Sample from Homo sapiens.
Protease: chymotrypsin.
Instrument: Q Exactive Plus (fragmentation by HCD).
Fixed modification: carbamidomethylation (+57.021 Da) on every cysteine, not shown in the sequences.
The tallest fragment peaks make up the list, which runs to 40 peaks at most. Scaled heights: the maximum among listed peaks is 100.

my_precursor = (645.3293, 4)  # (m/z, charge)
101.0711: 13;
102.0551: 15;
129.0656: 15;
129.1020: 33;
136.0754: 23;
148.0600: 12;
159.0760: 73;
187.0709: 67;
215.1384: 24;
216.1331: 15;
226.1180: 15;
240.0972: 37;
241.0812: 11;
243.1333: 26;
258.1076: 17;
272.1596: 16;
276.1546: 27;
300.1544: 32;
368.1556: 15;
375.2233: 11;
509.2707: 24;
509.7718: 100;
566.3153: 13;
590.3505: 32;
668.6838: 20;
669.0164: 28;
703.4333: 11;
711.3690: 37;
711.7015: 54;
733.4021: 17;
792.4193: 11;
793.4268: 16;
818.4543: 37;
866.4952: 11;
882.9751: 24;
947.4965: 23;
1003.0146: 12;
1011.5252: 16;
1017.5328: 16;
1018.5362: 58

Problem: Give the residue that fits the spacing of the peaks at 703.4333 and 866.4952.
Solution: The difference is 163.0619, which corresponds to tyrosine (Y), residue mass 163.0633.

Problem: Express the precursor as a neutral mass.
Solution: Neutral mass: 2577.288 Da; formula: (m/z − 1.00728) × 4.

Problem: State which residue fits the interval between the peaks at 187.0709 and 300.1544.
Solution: It works out to 113.0835, which fits leucine or isoleucine (L/I) (residue mass 113.0841).

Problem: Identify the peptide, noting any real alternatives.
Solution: DALEQQEEGINRLTDYISKVKE
Reliability: 99%

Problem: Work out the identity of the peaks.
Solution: a2 = 159.0760; b2 = 187.0709; y14²⁺ = 818.4543; internal EQ-H2O = 240.0972; b3 = 300.1544; y5 = 590.3505; y2 = 276.1546; internal LE = 243.1333; internal LT = 215.1384; y15²⁺ = 882.9751; immonium Y = 136.0754; y16²⁺ = 947.4965; y12²⁺ = 733.4021; internal EQ = 258.1076; a3 = 272.1596; y17²⁺ = 1011.5252; immonium E = 102.0551; internal SK = 216.1331; immonium Q = 101.0711; y1 = 148.0600; y17-NH3²⁺ = 1003.0146; y6 = 703.4333; y7 = 866.4952; y3 = 375.2233

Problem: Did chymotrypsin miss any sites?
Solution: The number of missed sites is 3: after L3, L13 and Y16.

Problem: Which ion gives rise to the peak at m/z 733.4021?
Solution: m/z 733.4021 = y12²⁺; the last 12 residues (NRLTDYISKVKE), charge 2+.

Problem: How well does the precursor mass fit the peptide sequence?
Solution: The error is -1.6 ppm, given a calculated m/z of 645.3303.